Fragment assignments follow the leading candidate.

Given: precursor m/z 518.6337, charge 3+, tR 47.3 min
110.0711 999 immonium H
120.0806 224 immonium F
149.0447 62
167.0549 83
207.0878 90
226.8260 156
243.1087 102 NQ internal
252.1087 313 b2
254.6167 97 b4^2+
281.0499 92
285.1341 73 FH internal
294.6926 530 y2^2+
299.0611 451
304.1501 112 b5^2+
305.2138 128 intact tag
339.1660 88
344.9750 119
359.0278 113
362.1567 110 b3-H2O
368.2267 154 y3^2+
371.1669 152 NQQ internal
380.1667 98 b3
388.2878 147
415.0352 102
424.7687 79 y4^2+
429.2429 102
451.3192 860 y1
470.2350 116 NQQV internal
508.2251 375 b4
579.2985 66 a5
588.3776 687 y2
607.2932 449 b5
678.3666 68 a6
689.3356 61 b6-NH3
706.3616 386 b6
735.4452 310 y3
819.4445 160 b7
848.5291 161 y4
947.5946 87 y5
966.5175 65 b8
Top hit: HNQQVVLFHK[TMTpro] - confident, 99%
PTMs: a TMTpro tag on K10
Calculated mass: 1552.8799 Da
Precursor mass error: -0.4 ppm
Share of listed intensity explained: 81%
Backbone bonds with an ion: 8 of 9
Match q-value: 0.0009
Order not fixed by the main ion series: H1-N2

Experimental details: Digestion protease: trypsin. Instrument used: Orbitrap Fusion Lumos.